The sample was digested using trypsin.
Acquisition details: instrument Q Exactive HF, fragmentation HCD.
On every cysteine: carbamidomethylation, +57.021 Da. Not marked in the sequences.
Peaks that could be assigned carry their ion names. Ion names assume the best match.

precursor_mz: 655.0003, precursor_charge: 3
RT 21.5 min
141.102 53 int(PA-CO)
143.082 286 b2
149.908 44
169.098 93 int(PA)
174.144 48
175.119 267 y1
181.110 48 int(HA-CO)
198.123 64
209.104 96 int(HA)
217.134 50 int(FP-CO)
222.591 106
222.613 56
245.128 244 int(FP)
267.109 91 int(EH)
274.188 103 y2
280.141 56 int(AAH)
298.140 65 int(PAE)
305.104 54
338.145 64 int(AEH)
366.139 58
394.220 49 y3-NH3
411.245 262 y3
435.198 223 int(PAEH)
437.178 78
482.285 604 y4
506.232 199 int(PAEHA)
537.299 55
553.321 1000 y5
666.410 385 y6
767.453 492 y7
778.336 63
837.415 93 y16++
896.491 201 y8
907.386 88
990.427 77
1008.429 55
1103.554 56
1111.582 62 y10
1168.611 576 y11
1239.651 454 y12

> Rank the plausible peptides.
AAFPAEHAGSQETLAAHVR - near certain

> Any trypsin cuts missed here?
Count: 0.

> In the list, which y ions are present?
y1, y2, y3, y4, y5, y6, y7, y8, y10, y11, y12 and y16.

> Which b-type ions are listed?
b2.

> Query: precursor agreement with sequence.
The m/z calculates to 654.9975, so the error is +4.2 ppm.